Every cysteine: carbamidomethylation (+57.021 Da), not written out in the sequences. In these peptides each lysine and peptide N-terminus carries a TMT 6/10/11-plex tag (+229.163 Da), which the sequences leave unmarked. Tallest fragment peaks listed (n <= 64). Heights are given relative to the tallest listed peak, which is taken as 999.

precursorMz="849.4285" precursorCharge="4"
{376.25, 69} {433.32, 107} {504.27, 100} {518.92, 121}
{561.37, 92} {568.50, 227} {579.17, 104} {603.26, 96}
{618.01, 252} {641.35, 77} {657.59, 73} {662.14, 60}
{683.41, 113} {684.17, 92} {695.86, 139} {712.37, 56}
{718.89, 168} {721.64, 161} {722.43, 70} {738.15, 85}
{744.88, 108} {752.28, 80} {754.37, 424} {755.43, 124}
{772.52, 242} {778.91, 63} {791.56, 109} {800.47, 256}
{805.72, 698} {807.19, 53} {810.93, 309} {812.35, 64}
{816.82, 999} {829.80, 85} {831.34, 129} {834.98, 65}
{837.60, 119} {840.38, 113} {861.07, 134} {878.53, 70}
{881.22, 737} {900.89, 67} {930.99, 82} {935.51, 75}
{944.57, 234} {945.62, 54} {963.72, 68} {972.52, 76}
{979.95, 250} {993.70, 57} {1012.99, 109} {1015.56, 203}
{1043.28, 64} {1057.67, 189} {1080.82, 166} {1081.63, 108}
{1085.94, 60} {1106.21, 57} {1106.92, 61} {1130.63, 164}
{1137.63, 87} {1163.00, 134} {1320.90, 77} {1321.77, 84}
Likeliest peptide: APTAALPQGVVMAAS[Phospho]PGSLHSPQQLAEEATR
Estimated probability: 55%
Next best: APTAALPQGVVMAASPGSLHS[Phospho]PQQLAEEATR (prob. 20%); APTAALPQGVVMAASPGSLHSPQQLAEEAT[Phospho]R (prob. 10%)
Protein: cAMP-responsive element modulator (CREM, Q03060)
Taxon: Homo sapiens
Measured neutral mass: 3393.685 Da
Annotated peaks (top candidate): {"568.50": "b10++ or y16-H2O+++", "641.35": "b5", "754.37": "b6 or y21+++", "812.35": "y15++", "837.60": "b16-H3PO4++", "861.07": "y16++", "881.22": "y25+++", "930.99": "y18-H3PO4++", "935.51": "y17-H2O++", "944.57": "y17++", "979.95": "y18++", "1130.63": "y21++"}

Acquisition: Sample: Homo sapiens. Recorded for this sample: strain: HEK293T; material: cells; extract: phosphopeptide enrichment (Fe-NTA); fraction: 6. Proteolysis was carried out with trypsin. Fragmentation: CID; instrument: Orbitrap Fusion Lumos. Low-resolution MS/MS; allow 0.5 m/z on fragment masses.